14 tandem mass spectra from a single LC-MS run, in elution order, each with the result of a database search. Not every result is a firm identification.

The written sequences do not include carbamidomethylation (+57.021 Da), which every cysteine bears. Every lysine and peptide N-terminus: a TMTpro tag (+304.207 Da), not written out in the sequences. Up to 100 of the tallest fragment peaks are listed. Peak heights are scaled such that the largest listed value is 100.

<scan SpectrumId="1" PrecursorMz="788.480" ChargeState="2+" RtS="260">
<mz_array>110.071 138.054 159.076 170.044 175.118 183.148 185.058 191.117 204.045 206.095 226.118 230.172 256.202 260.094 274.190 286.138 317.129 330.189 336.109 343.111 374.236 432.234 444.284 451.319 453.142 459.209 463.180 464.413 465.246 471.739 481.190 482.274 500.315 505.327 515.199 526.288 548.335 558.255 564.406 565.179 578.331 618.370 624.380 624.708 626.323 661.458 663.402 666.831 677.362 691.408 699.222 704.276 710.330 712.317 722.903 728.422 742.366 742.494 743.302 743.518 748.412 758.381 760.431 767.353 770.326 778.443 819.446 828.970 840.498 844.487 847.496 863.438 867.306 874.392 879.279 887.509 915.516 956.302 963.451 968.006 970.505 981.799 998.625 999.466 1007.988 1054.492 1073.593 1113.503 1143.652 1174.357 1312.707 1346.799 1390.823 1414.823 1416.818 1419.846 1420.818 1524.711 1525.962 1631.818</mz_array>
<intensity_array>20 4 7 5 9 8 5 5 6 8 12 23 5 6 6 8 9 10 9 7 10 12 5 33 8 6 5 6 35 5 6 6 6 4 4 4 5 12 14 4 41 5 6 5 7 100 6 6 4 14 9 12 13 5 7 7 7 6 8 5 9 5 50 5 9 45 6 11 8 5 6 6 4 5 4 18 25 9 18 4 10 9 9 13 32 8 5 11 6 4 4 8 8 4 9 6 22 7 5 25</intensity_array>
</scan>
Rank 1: CILSHPIK
P(correct): 99%
Peak identities:
661.458: y3
760.431: b4-H2O
778.443: b4
578.331: b2
465.246: b1
451.319: y1
915.516: b5
110.071: immonium H
887.509: a5
691.408: b3
564.406: y2
998.625: y6

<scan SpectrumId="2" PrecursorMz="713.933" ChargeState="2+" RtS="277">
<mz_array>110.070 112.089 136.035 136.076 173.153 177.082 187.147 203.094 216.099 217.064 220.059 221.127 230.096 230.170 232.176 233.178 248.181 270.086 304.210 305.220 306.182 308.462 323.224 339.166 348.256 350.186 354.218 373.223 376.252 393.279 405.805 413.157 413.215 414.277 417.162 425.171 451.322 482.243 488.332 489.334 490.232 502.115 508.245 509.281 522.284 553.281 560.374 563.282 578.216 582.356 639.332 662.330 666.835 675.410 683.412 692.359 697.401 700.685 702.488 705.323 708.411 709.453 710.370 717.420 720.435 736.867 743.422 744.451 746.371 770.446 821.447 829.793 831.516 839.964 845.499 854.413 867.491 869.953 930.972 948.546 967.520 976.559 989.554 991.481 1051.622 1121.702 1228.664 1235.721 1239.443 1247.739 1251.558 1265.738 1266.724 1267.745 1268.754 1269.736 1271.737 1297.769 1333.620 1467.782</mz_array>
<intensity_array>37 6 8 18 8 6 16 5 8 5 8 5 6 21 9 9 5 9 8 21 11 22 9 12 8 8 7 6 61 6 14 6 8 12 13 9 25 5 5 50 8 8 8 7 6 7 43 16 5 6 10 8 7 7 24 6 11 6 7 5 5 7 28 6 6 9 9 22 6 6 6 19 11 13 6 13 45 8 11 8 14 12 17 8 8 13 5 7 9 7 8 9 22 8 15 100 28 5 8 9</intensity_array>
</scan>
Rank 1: ALAPSTMK
P(correct): 99%
Peak identities:
376.252: b1
489.334: b2
867.491: y5
560.374: b3
451.322: y1
683.412: y3
744.451: b5
976.559: b7
348.256: a1
1051.622: y7
948.546: a7
845.499: b6
770.446: y4
582.356: y2

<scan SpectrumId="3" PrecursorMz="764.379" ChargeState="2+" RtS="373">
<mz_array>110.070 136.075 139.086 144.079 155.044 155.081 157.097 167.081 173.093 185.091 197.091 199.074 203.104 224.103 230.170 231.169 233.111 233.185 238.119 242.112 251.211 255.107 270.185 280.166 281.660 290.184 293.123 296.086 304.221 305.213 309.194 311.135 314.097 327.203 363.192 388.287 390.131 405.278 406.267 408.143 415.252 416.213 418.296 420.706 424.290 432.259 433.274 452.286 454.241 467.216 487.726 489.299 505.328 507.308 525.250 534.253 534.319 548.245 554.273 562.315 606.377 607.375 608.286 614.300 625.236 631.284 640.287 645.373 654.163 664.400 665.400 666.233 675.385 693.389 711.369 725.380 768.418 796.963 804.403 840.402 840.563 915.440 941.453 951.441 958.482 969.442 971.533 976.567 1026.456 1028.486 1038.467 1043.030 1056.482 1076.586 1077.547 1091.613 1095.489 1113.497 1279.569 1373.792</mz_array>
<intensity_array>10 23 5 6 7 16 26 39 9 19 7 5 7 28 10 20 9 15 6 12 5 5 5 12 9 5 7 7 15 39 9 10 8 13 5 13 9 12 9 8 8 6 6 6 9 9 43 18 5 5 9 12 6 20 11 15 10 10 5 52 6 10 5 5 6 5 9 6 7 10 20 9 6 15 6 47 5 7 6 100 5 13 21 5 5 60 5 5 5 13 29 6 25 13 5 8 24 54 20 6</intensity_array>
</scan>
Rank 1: QEYDESGPSIV
P(correct): 99%
Peak identities:
840.402: b4
969.442: b5
1113.497: b7
562.315: b2
725.380: b3
433.274: b1
305.213: tag ion
1038.467: b6-H2O
224.103: SGP-H2O internal
1056.482: b6
1095.489: y10
136.075: immonium Y
941.453: a5
231.169: y2
1279.569: b9-H2O
1028.486: a6
242.112: SGP internal
405.278: a1
534.319: a2
415.252: y4
951.441: b5-H2O

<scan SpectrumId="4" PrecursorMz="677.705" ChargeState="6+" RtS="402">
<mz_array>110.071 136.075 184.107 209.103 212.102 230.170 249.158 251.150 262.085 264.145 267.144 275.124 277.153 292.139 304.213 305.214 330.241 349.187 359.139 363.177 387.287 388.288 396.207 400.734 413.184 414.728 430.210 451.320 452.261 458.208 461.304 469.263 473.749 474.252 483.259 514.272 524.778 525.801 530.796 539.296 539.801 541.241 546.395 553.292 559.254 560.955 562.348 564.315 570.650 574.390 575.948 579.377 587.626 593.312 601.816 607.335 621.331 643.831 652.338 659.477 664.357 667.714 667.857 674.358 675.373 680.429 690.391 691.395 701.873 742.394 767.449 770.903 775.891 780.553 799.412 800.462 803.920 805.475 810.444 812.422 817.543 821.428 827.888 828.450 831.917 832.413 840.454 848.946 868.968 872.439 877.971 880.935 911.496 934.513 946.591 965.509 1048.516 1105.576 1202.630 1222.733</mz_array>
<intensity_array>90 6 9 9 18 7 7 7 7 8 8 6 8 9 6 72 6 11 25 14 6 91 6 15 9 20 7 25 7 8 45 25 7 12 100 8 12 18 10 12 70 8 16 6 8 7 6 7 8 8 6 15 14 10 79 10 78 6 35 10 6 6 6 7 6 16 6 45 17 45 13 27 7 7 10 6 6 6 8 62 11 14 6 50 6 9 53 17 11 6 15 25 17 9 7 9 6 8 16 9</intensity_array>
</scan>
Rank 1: ALSDHHIYLEGTLLKPNM[+15.9949]VTPGHACTQK with an M+1 precursor
P(correct): 95%
Peak identities:
483.259: b6^2
110.071: immonium H
601.816: y8^2
621.331: b8^2
305.214: tag ion
539.801: b7^2
812.422: b12-H2O^2
840.454: y4
828.450: b5
742.394: b10^2
691.395: b4
652.338: y9^2
770.903: b11^2
880.935: y13^2
451.320: y1
359.139: PNM[+15.9949] internal
414.728: b5^2
212.102: PN internal
701.873: y10^2
911.496: y5
680.429: y3
1202.630: y8
546.395: LK internal
579.377: y2
877.971: b13^2
821.428: b12^2
363.177: PGHA internal
587.626: y13^3
767.449: b15^3
524.778: y6^2
474.252: b6-H2O^2
868.968: b13-H2O^2
530.796: b7-H2O^2
659.477: LLK internal
934.513: b14^2
184.107: PN-CO internal
209.103: HA internal
965.509: b6
832.413: y12^2
292.139: PGH internal
1105.576: y7
810.444: b5-H2O
277.153: IY internal
514.272: b11^3
559.254: PNM[+15.9949]VT internal
458.208: PNM[+15.9949]V internal
249.158: IY-CO internal
262.085: NM[+15.9949] internal
251.150: HI internal
800.462: a5
275.124: HH internal
136.075: immonium Y
562.348: y2-NH3
553.292: y7^2
643.831: y9-NH3^2

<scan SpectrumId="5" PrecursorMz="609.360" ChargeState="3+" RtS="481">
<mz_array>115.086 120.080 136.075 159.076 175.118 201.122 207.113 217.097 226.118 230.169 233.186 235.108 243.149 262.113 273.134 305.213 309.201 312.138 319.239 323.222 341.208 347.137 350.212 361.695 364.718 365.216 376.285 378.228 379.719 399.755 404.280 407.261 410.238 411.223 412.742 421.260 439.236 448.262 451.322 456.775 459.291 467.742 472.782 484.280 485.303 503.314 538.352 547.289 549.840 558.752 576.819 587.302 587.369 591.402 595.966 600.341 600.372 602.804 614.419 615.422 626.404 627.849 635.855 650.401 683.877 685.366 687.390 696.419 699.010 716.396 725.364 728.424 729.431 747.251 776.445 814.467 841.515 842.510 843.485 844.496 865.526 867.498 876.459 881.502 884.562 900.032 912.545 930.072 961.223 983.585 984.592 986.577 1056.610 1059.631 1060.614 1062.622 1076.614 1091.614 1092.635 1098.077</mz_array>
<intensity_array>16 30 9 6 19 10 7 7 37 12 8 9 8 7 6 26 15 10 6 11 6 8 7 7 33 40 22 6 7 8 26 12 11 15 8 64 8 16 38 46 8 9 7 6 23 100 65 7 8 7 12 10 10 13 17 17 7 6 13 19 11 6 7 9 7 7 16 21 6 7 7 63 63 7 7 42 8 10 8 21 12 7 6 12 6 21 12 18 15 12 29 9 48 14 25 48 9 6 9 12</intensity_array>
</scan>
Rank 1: PTPQLAAFSASK
P(correct): 99%
Peak identities:
503.314: b2
538.352: y2
728.424: b4
451.322: y1
120.080: immonium F
305.213: tag ion
485.303: b2-H2O
696.419: y4
912.545: b6
983.585: b7
410.238: PQLA internal
843.485: y5
841.515: b5
600.372: b3
484.280: y7-H2O^2

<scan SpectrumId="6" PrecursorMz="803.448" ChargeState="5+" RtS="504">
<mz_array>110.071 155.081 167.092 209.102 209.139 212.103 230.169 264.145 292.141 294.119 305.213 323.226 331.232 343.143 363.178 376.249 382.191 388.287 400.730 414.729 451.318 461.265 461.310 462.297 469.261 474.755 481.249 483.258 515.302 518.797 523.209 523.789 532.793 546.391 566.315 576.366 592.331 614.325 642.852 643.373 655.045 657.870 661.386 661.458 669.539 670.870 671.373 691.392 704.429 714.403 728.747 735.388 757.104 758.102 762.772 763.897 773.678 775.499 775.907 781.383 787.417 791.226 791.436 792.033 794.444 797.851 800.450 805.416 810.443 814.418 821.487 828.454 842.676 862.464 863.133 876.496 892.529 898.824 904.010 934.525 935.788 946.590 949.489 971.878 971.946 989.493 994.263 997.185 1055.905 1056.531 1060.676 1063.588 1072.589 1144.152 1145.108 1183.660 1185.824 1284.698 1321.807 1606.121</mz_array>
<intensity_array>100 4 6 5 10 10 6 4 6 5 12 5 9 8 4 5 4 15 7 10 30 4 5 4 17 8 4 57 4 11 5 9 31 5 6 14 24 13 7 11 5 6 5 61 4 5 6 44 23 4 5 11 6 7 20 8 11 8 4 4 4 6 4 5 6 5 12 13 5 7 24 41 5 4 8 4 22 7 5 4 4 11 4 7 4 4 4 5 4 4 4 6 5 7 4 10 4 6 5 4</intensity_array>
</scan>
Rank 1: ALSDHHVYLEGTLLKPNMVTPGHACPIK with an M+2 precursor
P(correct): 98%
Peak identities:
110.071: immonium H
661.458: y3
483.258: b6^2
691.392: b4
828.454: b5
532.793: b7^2
451.318: y1
821.487: y4
592.331: y8^2
892.529: y5
762.772: b15^3
576.366: b3
614.325: b8^2
805.416: b12-H2O^2
305.213: tag ion
735.388: b10^2
1183.660: y8
414.729: b5^2
212.103: PN internal
331.232: y3^2
523.789: b7-H2O^2
763.897: b11^2
343.143: PNM internal
814.418: b12^2
642.852: y9^2
671.373: b9^2 13C
292.141: PGH internal
1284.698: y9
670.870: b9^2
376.249: b1
810.443: b5-H2O
546.391: y2-H2O
523.209: PGHAC internal
209.102: HA internal
363.178: PGHA internal
155.081: PG internal

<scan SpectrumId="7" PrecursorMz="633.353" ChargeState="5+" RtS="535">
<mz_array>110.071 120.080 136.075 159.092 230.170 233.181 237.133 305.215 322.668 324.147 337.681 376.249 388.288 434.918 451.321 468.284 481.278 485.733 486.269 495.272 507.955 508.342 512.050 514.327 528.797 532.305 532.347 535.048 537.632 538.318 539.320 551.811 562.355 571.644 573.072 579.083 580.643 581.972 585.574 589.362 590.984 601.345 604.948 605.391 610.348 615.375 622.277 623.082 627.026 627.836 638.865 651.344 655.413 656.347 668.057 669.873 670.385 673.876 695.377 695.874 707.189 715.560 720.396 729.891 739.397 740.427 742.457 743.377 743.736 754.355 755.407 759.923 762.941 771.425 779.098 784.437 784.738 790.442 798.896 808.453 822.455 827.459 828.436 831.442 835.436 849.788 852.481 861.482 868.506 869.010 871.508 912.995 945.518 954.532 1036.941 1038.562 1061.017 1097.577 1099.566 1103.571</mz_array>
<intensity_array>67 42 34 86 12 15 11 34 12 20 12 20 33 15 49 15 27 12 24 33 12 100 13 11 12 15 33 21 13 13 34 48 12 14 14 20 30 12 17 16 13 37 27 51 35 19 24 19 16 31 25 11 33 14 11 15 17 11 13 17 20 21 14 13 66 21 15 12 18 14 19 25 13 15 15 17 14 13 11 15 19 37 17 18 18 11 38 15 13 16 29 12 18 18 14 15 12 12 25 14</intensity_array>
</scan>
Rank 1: YAAELHLVHWNTKYGDFGK with an M+1 precursor
P(correct): 95%
Peak identities:
508.342: y2
159.092: immonium W
110.071: immonium H
739.397: b4
451.321: y1
551.811: b7^2
120.080: immonium F
852.481: b5
601.345: b8^2
827.459: y5
610.348: b3
136.075: immonium Y
539.320: b2
305.215: tag ion
495.272: b6^2
655.413: y3
580.643: b12^3
486.269: b6-H2O^2
468.284: b1
808.453: y15^3
779.098: b14^3
669.873: b9^2

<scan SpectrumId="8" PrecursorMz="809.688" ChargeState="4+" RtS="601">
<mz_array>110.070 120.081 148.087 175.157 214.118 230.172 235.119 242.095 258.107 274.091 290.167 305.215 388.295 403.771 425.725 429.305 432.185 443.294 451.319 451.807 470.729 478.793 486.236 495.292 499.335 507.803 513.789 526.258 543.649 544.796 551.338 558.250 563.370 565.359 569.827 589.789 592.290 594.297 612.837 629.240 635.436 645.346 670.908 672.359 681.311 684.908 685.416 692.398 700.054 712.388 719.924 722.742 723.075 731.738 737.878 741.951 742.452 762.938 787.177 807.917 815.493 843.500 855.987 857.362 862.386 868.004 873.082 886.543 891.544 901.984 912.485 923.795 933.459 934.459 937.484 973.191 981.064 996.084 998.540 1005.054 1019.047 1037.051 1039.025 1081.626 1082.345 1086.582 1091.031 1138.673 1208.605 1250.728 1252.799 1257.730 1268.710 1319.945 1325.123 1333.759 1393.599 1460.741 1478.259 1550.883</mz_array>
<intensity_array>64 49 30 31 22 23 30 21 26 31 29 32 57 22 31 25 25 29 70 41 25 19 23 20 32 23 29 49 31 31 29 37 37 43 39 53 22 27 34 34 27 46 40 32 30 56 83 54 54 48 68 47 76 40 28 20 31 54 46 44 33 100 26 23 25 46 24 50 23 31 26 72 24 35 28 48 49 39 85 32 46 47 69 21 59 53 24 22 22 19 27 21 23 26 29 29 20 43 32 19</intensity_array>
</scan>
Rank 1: KFIQENIFGICPHMTEDNK with an M+2 precursor
P(correct): 45%
Peak identities:
843.500: b9^2
451.319: y1
110.070: immonium H
684.908: b6^2
589.789: y7^2
120.081: immonium F
565.359: y2
731.738: b13^3
563.370: b4^2
499.335: b3^2
305.215: tag ion
933.459: y13^2

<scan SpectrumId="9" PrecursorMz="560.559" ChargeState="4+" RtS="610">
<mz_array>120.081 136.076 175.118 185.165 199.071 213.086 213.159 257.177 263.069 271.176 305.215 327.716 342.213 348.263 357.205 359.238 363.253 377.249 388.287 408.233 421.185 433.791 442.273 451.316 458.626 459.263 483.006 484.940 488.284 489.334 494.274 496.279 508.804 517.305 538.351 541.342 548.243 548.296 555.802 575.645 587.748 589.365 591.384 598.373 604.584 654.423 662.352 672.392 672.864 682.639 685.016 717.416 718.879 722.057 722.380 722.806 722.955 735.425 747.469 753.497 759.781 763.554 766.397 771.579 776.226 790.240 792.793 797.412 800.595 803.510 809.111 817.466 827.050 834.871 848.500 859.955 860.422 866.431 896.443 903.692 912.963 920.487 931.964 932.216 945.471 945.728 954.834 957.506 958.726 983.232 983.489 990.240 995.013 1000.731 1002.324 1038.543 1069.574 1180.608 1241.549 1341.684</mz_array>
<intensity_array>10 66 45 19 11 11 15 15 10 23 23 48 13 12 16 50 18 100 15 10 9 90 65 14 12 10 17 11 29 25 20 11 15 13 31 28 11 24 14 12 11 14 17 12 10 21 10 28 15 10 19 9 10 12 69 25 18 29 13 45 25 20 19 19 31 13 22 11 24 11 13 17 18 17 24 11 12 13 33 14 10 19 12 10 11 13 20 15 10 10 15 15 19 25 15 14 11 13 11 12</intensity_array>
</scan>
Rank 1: HVLVILTDM[+15.9949]SSYAEALR with an M+1 precursor
P(correct): 99%
Peak identities:
377.249: b4^2
433.791: b5^2
722.380: y6
136.076: immonium Y
442.273: b1
359.238: y3
327.716: b3^2
753.497: b4
175.118: y1
896.443: y8
488.284: y4
541.342: b2
271.176: b2^2
305.215: tag ion
654.423: b3
589.365: b8-H2O^2
555.802: parent-H2O^4
342.213: y3-NH3
598.373: b8^2
1241.549: y11-H2O

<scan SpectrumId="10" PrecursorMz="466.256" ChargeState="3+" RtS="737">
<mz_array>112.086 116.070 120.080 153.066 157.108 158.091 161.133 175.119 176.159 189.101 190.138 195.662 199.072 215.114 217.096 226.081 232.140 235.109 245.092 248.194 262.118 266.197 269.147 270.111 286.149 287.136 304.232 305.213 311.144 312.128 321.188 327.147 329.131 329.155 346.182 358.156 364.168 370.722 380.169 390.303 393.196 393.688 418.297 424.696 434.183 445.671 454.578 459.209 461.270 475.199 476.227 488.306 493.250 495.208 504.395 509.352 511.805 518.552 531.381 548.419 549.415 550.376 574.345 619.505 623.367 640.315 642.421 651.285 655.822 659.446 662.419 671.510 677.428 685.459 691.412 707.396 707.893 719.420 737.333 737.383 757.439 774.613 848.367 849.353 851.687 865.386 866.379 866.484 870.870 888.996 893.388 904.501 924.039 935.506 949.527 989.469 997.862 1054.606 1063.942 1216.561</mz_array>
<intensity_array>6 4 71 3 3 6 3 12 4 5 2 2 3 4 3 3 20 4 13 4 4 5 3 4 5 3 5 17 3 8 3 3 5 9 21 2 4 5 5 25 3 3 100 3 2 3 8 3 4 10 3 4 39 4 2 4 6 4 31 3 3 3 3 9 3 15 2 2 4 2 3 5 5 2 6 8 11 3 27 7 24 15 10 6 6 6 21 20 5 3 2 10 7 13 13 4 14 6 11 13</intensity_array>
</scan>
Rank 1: LLQ[-17.0265]DFFNGR
P(correct): 75%
Peak identities:
418.297: b1
120.080: immonium F
493.250: y4
531.381: b2
737.333: y6-H2O
390.303: a1
757.439: b4
866.379: y7
346.182: y3
232.140: y2
305.213: tag ion
640.315: y5
175.119: y1
848.367: y7-H2O
904.501: b5
329.155: y3-NH3
849.353: y7-NH3
158.091: y1-NH3
112.086: immonium R-NH3
262.118: FN internal
215.114: y2-NH3
476.227: y4-NH3
157.108: y1-H2O

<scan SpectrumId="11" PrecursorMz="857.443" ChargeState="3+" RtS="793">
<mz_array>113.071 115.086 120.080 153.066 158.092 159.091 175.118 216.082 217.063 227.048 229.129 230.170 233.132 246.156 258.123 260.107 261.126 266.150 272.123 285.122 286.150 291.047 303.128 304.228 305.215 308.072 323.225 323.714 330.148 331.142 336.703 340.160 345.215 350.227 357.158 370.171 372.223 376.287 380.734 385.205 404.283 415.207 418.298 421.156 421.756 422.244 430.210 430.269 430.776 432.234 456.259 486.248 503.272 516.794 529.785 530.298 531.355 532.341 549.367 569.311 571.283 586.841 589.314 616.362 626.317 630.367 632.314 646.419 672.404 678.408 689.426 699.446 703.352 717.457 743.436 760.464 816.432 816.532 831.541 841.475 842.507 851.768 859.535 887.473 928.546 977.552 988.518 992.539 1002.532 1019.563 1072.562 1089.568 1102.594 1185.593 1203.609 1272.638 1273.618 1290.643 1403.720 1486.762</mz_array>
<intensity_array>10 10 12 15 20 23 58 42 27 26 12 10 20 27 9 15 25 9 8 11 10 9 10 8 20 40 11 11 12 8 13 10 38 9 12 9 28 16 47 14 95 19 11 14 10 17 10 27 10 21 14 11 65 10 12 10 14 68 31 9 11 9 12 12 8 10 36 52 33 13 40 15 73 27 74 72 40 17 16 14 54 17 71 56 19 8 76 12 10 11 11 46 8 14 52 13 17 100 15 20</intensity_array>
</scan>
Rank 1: VQ[+0.9840]RAVCM[+15.9949]LSNTTAIAEAWAR with an M+1 precursor
P(correct): 90%
Peak identities:
1290.643: y12
404.283: b1
988.518: y9
743.436: b4-NH3
703.352: y6
760.464: b4
859.535: b5
503.272: y4
175.118: y1
887.473: y8
842.507: b5-NH3
1203.609: y11
380.734: b4^2
1089.568: y10
308.072: CM[+15.9949] internal
816.432: y7
689.426: b3
345.215: b3^2
632.314: y5
672.404: b3-NH3
372.223: b4-NH3^2
246.156: y2
430.269: b5^2
261.126: M[+15.9949]L internal
159.091: immonium W
432.234: y3
233.132: M[+15.9949]L-CO internal
305.215: tag ion
158.092: y1-NH3
1486.762: y14-CH4SO
415.207: y3-NH3
1273.618: y12-NH3
831.541: a5
376.287: a1
260.107: VC internal
1403.720: y13
421.156: CM[+15.9949]L internal
385.205: AIAE internal
456.259: Q[+0.9840]RAV internal
1185.593: y11-H2O
1272.638: y12-H2O
336.703: b3-NH3^2
229.129: y2-NH3
285.122: SNT-H2O internal
486.248: y4-NH3
1019.563: b6
421.756: b5-NH3^2
303.128: SNT internal
286.150: Q[+0.9840]R internal
1002.532: b6-NH3
258.123: AW internal
1102.594: b7-CH4SO
272.123: AEA internal
331.142: AVC internal

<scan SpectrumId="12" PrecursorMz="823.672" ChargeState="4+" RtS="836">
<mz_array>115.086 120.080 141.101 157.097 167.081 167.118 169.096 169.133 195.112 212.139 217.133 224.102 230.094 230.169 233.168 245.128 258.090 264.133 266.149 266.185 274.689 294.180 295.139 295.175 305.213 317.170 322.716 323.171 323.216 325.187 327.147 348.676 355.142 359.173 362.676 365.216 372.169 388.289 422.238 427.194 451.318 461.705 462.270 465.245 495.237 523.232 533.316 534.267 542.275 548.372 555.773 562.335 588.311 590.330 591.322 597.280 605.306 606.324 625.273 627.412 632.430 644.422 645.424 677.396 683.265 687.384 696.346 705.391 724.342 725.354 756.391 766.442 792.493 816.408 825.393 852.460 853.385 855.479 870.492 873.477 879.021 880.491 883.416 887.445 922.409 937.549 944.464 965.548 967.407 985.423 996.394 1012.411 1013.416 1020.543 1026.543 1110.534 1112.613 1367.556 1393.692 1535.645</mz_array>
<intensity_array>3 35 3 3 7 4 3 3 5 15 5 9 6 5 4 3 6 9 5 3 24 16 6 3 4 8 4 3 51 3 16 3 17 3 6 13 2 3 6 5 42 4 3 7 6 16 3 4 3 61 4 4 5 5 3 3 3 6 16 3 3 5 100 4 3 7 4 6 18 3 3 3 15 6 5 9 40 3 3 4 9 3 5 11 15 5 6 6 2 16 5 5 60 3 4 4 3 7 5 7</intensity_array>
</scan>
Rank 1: CCVECPPCPAPPVAGPSVFLFPPK
P(correct): 90%
Peak identities:
645.424: y3
548.372: y2
1013.416: b5
323.216: y3^2
451.318: y1
853.385: b4
120.080: immonium F
274.689: y2^2
724.342: b3
355.142: CPP internal
625.273: b2
294.180: PPV internal
523.232: PPCPA internal
985.423: a5
792.493: y4
365.216: APPV internal
879.021: y14^2
1367.556: b8
465.245: b1
1535.645: b10
258.090: CP internal
230.094: CP-CO internal
422.238: PPVAG internal
217.133: FP-CO internal
825.393: a4
195.112: PP internal
266.149: PAP internal
696.346: a3
167.118: PP-CO internal
305.213: tag ion
462.270: PAPPV internal
141.101: PA-CO internal
597.280: a2
245.128: FP internal
325.187: PVAG internal
627.412: y3-H2O
169.096: PA internal

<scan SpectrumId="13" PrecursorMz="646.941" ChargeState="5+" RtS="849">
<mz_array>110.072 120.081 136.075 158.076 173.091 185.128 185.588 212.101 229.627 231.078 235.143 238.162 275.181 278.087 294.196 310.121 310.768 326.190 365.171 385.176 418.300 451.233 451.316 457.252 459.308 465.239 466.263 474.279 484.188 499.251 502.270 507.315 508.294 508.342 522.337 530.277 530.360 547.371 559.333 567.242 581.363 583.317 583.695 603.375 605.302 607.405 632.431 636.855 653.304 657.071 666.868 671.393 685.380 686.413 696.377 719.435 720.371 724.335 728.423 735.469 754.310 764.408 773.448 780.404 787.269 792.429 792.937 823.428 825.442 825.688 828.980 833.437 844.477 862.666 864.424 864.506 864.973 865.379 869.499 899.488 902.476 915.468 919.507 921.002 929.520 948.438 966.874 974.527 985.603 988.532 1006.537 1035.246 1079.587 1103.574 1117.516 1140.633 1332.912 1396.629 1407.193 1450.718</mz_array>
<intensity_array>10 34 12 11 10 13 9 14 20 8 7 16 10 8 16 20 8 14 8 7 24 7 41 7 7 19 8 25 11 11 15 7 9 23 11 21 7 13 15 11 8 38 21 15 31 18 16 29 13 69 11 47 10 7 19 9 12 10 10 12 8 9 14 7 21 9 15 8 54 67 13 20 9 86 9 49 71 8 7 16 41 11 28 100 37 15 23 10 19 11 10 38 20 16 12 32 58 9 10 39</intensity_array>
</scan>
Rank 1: LYFVM[+15.9949]EYVNGGDLMYHIQQVGK with an M+2 precursor
P(correct): 70%
Other contenders: LYFVM[+15.9949]EYVNGGDLMYHIQ[+0.9840]QVGK with an M+1 precursor (confidence 5%)
Peak identities (top candidate):
451.316: y1
120.081: immonium F
418.300: b1
508.342: y2
607.405: y3
1103.574: b6
735.469: y4
136.075: immonium Y
728.423: b3
110.072: immonium H
974.527: b5
581.363: b2

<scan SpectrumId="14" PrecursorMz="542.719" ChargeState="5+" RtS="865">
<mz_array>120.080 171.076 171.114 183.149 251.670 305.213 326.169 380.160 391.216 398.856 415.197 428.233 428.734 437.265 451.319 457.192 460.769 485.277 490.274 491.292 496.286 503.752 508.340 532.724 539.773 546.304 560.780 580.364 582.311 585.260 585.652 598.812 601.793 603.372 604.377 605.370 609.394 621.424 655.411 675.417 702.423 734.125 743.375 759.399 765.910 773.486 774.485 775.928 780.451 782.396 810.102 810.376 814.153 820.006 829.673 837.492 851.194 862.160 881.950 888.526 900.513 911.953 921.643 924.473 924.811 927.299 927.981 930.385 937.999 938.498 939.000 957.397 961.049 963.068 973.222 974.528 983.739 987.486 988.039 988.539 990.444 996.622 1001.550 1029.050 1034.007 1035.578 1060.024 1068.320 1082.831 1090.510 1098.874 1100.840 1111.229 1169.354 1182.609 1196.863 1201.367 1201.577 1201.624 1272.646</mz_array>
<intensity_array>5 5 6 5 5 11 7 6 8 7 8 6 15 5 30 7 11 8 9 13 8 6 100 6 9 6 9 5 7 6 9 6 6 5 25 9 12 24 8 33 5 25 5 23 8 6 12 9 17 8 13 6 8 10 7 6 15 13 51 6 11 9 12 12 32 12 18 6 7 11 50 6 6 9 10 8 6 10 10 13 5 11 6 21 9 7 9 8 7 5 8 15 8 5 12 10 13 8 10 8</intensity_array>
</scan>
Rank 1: WLAVDYENVRPDIVLLGK with an M+1 precursor
P(correct): 99%
Peak identities:
508.340: y2
881.950: b12^2
939.000: b13^2 13C
675.417: b3
451.319: y1
604.377: b2
621.424: y3
988.539: b14^2 13C
491.292: b1
774.485: b4
305.213: tag ion
938.498: b13^2
988.039: b14^2
820.006: y12-H2O^2
775.928: b10^2
326.169: PDI internal
1035.578: b15-H2O^2

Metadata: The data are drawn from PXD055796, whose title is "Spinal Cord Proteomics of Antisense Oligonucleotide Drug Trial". organism=Homo sapiens. Post-mortem spinal cord tissue from C9orf72 ALS patients treated with the antisense oligonucleotide BIIB078, untreated C9orf72 ALS cases and controls was profiled by global proteomics to assess target engagement and proteome changes. Samples were TMT-multiplexed in two batches, each fractionated offline by high-pH reversed-phase chromatography. Proteins were proteolysed with trypsin. Measured on Orbitrap Astral (HCD).